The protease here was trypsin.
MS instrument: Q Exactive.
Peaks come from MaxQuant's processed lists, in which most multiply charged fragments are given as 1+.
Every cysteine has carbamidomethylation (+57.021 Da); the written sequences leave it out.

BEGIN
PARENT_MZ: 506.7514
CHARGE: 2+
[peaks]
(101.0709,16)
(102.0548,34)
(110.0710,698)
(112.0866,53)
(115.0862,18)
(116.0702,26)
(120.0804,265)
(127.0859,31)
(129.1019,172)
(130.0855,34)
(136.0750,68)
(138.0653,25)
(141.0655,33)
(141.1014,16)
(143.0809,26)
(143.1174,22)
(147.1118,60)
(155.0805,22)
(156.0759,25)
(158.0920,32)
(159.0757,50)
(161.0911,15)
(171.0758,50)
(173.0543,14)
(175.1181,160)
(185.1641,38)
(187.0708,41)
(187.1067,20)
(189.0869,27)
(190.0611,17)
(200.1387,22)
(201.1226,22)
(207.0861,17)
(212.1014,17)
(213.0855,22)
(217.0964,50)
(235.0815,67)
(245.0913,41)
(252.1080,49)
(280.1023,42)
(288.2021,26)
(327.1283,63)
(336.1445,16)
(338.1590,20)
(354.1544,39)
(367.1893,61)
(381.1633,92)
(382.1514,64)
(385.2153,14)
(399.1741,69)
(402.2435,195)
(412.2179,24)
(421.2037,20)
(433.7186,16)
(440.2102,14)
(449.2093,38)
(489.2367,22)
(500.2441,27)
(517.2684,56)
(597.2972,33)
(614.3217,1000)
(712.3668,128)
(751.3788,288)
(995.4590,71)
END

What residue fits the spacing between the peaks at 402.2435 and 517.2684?
A residue mass of 115.0269, that of aspartate (D), matches the observed gap of 115.0249.

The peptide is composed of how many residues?
Number of residues: 8.

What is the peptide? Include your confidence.
FNHPDNIR - almost certain

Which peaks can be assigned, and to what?
175.1181	y1
288.2021	y2
402.2435	y3
517.2684	y4
614.3217	y5
751.3788	y6
399.1741	b3
158.0920	y1-NH3
385.2153	y3-NH3
500.2441	y4-NH3
597.2972	y5-NH3
367.1893	y6-H2O 2+
245.0913	b2-NH3
381.1633	b3-H2O
382.1514	b3-NH3
213.0855	int(PD)
252.1080	int(NH)
327.1283	int(PDN)
440.2102	int(PDNI)
110.0710	imm. H
112.0866	imm. R-NH3
120.0804	imm. F

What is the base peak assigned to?
mz=614.3217; ion=y5; description=the last 5 residues (PDNIR), charge 1+

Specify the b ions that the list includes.
b3.

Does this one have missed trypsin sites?
There are none.